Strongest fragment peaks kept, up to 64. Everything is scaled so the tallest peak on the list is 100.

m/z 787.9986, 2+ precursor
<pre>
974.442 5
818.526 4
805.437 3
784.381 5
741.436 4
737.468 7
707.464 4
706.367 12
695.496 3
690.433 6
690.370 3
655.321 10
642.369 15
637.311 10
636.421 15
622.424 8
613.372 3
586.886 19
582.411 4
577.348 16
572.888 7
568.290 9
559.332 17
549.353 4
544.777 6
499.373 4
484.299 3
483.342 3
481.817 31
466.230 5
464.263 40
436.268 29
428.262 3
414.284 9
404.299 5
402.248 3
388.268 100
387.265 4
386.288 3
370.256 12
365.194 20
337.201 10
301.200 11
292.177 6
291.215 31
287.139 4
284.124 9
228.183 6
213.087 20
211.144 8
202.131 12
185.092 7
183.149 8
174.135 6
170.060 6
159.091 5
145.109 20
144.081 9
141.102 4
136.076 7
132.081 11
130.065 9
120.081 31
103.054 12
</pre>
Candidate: [+144.1021]-GYVIIK[+144.1021]PLVWV (secure)
Mods: an iTRAQ 4-plex tag on the N-terminus and an iTRAQ 4-plex tag on K6 | Chemical formula: C74[13C]6H127N15[15N]2O15 | Calculated mass: 1573.9840 Da | Error: -0.8 ppm | Backbone bonds with an ion: 8 of 10 | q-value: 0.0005 | Measured neutral mass: 1573.983 Da | Order not fixed by the main ion series: P7-L8, W10-V11
Interpreted peaks: 136.076 (immonium Y), 145.109 (cleaved tag), 159.091 (immonium W), 174.135 (a1), 202.131 (b1), 337.201 (a2), 365.194 (b2), 436.268 (a3), 464.263 (b3), 481.817 (b6++), 483.342 (internal-IK[+144.1021]P), 499.373 (internal-IIK[+144.1021]), 549.353 (a4), 559.332 (b4-H2O), 577.348 (b4), 582.411 (internal-K[+144.1021]PLV), 586.886 (b8++), 613.372 (y5), 636.421 (b9++), 690.433 (b5)

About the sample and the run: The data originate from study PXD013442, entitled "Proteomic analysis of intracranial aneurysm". Taxonomy: Homo sapiens. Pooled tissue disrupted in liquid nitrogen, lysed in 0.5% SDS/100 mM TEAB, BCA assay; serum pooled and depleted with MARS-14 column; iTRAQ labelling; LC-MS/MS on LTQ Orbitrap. Recorded for this sample: material: brain vessel tissue; groups in itraq mix: control and three intracranial aneurysm subgroups (pooled). The protein sample was treated with trypsin for digestion. The spectra come from LTQ Orbitrap, and fragmentation was by HCD.